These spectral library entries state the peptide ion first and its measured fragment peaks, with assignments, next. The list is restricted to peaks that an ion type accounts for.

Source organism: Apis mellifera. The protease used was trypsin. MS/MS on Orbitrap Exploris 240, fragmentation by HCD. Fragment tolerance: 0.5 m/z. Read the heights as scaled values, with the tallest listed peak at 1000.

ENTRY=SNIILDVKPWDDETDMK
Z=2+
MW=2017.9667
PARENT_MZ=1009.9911
m/z (Th) & Int. & label \\
147.19 & 104 & y1 \\
159.14 & 60 & immonium W \\
185.16 & 49 & b2-NH3 \\
202.16 & 1000 & b2 \\
278.27 & 255 & y2 \\
287.14 & 110 & a3 \\
297.23 & 49 & b3-H2O \\
315.22 & 878 & b3 \\
393.32 & 65 & y3 \\
400.35 & 83 & a4 \\
411.27 & 47 & b4-NH3 \\
428.34 & 260 & b4 \\
494.28 & 96 & y4 \\
541.30 & 60 & b5 \\
623.33 & 75 & y5 \\
656.41 & 50 & b6 \\
738.40 & 121 & y6 \\
739.37 & 58 & y6 isotope \\
853.45 & 99 & y7 \\
854.49 & 49 & y7 isotope \\
1039.47 & 43 & y8 \\
1118.54 & 77 & y9-H2O \\
1136.56 & 455 & y9 \\
1137.55 & 305 & y9 isotope \\
1247.59 & 38 & y10-NH3 \\
1264.61 & 118 & y10 \\
1265.65 & 67 & y10 isotope \\
1363.71 & 80 & y11 \\
1364.71 & 53 & y11 isotope \\
1478.76 & 75 & y12 \\
1479.75 & 72 & y12 isotope \\
1591.94 & 43 & y13 \\
//
Probability correct: 0.99

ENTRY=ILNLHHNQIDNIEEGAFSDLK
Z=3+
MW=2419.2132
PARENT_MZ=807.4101
m/z (Th) & Int. & label \\
147.23 & 313 & y1 \\
199.22 & 1000 & a2 \\
227.22 & 424 & b2 \\
242.18 & 168 & y2-H2O \\
260.25 & 602 & y2 \\
341.24 & 489 & b3 \\
375.27 & 241 & y3 \\
454.30 & 151 & b4 \\
462.33 & 403 & y4 \\
463.25 & 150 & y4 isotope \\
485.83 & 379 & b8++ \\
563.43 & 180 & a5 \\
591.40 & 293 & b5 or y5-H2O \\
609.38 & 411 & y5 \\
728.49 & 197 & b6 \\
737.42 & 466 & y7 \\
738.51 & 161 & y7 isotope \\
842.53 & 291 & b7 or b14++ \\
866.50 & 459 & y8 \\
970.62 & 217 & b8 \\
977.54 & 165 & y9-H2O \\
995.62 & 498 & y9 \\
996.54 & 256 & y9 isotope \\
1312.76 & 182 & b11 \\
//
Probability correct: 0.99